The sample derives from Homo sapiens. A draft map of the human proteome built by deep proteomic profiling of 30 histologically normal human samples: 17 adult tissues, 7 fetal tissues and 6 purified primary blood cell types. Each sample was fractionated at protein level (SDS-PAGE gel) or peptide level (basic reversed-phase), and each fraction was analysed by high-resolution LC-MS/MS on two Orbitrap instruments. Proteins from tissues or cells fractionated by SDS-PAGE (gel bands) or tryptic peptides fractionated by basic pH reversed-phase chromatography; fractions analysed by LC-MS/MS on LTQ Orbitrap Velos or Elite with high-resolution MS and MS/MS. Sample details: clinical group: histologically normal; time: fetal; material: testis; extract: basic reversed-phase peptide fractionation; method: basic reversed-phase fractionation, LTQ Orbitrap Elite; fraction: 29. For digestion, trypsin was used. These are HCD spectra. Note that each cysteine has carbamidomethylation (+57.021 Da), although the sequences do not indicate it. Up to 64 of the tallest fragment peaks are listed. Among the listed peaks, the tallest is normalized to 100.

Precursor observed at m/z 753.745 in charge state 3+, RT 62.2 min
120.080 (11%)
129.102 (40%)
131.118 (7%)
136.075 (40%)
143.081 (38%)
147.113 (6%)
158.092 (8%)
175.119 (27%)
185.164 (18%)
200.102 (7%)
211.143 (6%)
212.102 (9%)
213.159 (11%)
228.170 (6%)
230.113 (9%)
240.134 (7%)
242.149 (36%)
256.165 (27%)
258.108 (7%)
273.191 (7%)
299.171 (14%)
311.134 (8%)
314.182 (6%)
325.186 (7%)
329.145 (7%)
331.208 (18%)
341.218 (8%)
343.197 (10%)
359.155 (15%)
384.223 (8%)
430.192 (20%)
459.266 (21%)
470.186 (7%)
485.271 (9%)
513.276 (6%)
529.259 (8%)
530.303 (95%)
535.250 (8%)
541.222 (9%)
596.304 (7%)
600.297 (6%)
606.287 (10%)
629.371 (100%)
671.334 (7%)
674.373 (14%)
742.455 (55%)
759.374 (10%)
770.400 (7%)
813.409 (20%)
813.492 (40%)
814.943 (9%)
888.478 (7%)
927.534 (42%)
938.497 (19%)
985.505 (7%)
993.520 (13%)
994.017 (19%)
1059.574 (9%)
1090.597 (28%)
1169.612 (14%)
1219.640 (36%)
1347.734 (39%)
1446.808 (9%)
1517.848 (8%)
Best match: [Carbamyl]-VLQTEQAVKEYNALVAQGVR (confidence 0.99)
PTMs: carbamylation on the N-terminus; Elemental formula: C98H163N29O32; Backbone bonds with an ion: 18 of 19; Taxon: Homo sapiens; Observed mass: 2258.213 Da; Order taken from the database: E5-Q6
Ions assigned:
629.371  y6
530.303  y5
742.455  y7
927.534  y9
813.492  y8
136.075  Y immonium
1347.734  y12
143.081  b1
1219.640  y11
242.149  int. LQ
1090.597  y10
256.165  b2
175.119  y1
459.266  y4
430.192  int. TEQA
813.409  b7
938.497  y17^2
994.017  y18-17^2
185.164  int. LV-28
331.208  y3
359.155  int. QTE
674.373  y12^2
299.171  int. QAV
1169.612  b10
993.520  b18^2
213.159  int. LV
343.197  int. LQT
759.374  b13^2
814.943  y15-17^2
230.113  int. QT
1446.808  y13
485.271  b4
212.102  int. QT-18
158.092  y1-17
535.250  int. KEYN
384.223  b3
311.134  int. EQA-18
1517.848  y14
596.304  b5-18
329.145  int. EQA
325.186  int. LQT-18
258.108  int. EQ
200.102  int. QA
228.170  a2
314.182  y3-17
513.276  y5-17